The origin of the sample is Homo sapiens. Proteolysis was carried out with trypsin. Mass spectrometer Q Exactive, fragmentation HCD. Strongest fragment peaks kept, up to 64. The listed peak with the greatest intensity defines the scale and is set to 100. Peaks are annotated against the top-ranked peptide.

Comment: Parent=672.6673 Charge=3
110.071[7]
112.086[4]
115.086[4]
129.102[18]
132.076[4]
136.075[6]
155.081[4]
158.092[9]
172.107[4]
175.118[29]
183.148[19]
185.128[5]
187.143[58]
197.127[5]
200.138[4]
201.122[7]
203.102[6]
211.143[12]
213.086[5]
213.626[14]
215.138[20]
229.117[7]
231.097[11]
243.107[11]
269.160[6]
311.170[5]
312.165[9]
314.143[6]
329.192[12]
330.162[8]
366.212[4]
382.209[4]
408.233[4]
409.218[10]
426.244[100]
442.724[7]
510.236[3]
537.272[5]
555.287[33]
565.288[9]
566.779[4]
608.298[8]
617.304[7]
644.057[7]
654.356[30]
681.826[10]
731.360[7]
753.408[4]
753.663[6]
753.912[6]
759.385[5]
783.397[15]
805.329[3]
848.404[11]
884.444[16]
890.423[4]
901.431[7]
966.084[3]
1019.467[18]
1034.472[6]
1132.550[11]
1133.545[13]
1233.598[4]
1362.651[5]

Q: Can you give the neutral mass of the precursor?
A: With 1.00728 as the proton mass, (m/z − 1.00728) × 3 = 2014.980 Da.

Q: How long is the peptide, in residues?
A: Its length is 18 residues.

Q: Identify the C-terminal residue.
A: Arginine, R.

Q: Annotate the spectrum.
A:
- 175.118: y1
- 329.192: y3
- 426.244: y4
- 213.626: y4²⁺
- 555.287: y5
- 654.356: y6
- 783.397: y7
- 884.444: y8
- 442.724: y8²⁺
- 901.431: y16²⁺
- 215.138: b2
- 330.162: b3
- 759.385: b7
- 890.423: b8
- 1019.467: b9
- 510.236: b9²⁺
- 1132.550: b10
- 566.779: b10²⁺
- 1233.598: b11
- 617.304: b11²⁺
- 1362.651: b12
- 681.826: b12²⁺
- 731.360: b13²⁺
- 158.092: y1-NH3
- 312.165: y3-NH3
- 408.233: y4-H2O
- 409.218: y4-NH3
- 537.272: y5-H2O
- 197.127: b2-H2O
- 608.298: b11-H2O²⁺
- 187.143: a2
- 155.081: internal PG
- 200.138: internal AK
- 201.122: internal LD-CO
- 203.102: internal TE-CO
- 213.086: internal TE-H2O
- 229.117: internal LD
- 231.097: internal TE
- 112.086: immonium R-NH3
- 1133.545: b10 M+1

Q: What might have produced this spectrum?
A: {"TLDTAKEMEITEVEPPGR": 0.99}

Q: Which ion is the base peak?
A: The ion observed at m/z 426.244 is y4. It represents the last 4 residues (PPGR), charge 1+.